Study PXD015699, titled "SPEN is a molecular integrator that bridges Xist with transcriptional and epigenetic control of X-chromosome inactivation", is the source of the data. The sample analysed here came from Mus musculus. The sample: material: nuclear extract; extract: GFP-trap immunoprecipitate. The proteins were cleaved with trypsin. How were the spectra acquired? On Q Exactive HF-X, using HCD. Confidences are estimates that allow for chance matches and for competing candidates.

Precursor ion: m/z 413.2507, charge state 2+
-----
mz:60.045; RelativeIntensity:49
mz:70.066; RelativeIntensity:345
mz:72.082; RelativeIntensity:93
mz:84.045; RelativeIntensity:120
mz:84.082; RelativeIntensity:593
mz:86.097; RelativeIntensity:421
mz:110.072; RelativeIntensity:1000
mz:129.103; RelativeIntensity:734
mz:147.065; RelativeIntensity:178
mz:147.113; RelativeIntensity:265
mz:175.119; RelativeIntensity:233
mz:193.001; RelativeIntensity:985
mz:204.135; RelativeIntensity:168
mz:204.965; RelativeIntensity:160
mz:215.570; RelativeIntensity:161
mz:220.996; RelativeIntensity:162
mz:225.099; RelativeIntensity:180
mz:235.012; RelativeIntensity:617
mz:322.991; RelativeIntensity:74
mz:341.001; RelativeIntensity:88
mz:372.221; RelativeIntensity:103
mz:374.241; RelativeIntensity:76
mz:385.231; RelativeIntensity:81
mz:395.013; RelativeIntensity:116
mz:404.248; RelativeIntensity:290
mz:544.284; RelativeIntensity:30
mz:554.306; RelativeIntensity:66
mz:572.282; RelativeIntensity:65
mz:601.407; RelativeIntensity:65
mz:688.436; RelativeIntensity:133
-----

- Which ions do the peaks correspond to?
  y1: 147.113
y2: 204.135
y4: 374.241
y6: 601.407
y7: 688.436
b2: 225.099
y1-H2O: 129.103
p-H2O^2+: 404.248
immonium S: 60.045
immonium V: 72.082
immonium K-NH3: 84.082
immonium L/I: 86.097
immonium H: 110.072

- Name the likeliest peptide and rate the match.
  HSVKGLGK, 0.99

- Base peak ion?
  You are looking at immonium H at m/z 110.072, which corresponds to the immonium ion of histidine.

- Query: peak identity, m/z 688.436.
  The signal at m/z 688.436 corresponds to y7, namely the last 7 residues (SVKGLGK), charge 1+.

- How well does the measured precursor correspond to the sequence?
  Referenced to the computed m/z of 413.2507, the error is 0.0 ppm.

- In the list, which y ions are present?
  y1, y2, y4, y6 and y7.